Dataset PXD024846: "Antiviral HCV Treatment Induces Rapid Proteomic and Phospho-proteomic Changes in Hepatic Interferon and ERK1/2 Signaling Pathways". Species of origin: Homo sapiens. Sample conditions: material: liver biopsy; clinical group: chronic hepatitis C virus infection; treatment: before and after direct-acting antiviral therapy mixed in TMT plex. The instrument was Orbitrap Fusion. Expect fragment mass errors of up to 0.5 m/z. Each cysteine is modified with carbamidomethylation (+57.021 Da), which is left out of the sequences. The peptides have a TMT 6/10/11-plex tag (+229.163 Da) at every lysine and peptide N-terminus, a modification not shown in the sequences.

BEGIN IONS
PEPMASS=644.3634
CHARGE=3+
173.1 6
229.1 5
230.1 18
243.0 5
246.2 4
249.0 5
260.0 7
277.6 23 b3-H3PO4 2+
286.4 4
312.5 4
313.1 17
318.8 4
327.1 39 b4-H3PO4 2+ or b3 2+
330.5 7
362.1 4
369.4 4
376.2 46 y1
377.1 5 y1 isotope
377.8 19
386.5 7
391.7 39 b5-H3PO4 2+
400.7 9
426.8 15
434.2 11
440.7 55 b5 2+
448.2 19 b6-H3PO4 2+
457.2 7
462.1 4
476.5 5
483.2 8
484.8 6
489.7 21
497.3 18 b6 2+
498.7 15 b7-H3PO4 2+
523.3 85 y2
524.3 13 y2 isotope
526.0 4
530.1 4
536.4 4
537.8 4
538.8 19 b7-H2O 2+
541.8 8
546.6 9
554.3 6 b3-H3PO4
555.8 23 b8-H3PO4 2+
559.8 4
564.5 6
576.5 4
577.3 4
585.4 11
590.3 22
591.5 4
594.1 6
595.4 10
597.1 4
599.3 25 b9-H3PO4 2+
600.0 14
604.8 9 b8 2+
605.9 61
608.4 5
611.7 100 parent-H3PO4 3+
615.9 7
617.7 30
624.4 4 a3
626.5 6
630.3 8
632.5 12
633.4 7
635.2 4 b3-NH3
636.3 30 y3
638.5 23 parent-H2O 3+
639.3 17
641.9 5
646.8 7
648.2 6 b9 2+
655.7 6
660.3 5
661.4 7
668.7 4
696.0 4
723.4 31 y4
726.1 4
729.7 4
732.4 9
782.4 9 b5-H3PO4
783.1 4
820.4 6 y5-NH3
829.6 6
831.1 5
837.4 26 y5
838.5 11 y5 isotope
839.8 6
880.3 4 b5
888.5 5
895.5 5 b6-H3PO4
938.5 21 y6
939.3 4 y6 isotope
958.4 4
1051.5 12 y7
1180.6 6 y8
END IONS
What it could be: {"RVS[+79.9663]VELTNSLFK": "99%"}
Mods: phosphorylation on S3
Precursor mass error: -0.6 ppm
Matched intensity: 57%
Bond coverage: 8 of 11
Order taken from the database: R1-V4